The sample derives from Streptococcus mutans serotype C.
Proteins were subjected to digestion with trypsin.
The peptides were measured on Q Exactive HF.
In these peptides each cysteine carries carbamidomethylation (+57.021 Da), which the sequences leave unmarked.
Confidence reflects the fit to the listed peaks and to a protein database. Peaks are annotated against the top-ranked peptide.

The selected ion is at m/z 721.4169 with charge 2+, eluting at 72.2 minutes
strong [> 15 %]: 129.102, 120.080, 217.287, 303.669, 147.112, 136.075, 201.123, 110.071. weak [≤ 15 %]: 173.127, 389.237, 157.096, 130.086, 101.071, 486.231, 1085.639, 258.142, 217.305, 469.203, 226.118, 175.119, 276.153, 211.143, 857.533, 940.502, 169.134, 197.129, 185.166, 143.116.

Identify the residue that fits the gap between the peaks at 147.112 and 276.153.
Subtraction gives 129.041, which matches the residue mass of glutamate (E) (129.043).

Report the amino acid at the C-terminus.
K, that is, lysine.

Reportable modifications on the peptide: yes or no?
Modifications to report: none.

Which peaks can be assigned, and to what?
ion	m/z
y1	147.112
y2	276.153
y3	389.237
y7	857.533
y9	1085.639
b4	486.231
b8	940.502
y1-H2O	129.102
y1-NH3	130.086
y2-H2O	258.142
b4-NH3	469.203

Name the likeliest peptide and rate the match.
NNKEVLELILEK
Confidence: 99%

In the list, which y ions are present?
y1, y2, y3, y7 and y9.